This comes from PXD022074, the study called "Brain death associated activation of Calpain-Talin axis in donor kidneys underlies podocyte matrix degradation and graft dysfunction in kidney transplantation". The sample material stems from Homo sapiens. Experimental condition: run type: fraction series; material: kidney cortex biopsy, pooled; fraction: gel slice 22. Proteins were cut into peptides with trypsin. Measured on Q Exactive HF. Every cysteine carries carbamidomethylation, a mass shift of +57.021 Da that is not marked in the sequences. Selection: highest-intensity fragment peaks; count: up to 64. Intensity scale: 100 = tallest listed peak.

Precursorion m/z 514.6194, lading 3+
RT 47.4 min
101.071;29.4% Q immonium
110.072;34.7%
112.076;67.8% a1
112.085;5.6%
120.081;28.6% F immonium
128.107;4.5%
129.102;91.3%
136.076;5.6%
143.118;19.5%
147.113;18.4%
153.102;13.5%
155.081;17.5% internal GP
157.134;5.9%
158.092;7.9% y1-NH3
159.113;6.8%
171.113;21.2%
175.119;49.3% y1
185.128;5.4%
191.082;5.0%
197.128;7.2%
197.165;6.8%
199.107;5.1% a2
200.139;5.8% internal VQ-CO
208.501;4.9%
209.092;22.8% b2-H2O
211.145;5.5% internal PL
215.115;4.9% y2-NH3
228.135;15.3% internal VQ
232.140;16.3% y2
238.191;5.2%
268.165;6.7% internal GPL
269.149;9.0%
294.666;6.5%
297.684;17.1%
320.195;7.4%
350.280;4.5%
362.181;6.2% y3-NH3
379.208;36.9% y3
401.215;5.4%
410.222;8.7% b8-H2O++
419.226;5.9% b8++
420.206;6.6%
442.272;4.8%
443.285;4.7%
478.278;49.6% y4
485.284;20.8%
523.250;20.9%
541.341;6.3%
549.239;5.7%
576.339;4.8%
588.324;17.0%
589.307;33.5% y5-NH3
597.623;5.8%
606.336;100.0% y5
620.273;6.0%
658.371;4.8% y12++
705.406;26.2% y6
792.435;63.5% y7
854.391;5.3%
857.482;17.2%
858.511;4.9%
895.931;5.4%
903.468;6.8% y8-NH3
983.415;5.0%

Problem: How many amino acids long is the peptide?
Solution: A total of 14 residues.

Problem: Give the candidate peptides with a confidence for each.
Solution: [Acetyl]-PSKGPLQSVQVFGR, almost certain, 99%

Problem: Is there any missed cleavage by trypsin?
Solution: The missed-cleavage count is 1, with no cut after K3.

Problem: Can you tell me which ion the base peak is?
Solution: The ion y5 gives the peak at m/z 606.336; it corresponds to the last 5 residues (QVFGR), charge 1+.

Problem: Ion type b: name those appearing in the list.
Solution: b8.

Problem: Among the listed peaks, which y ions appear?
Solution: y1, y2, y3, y4, y5, y6, y7 and y12.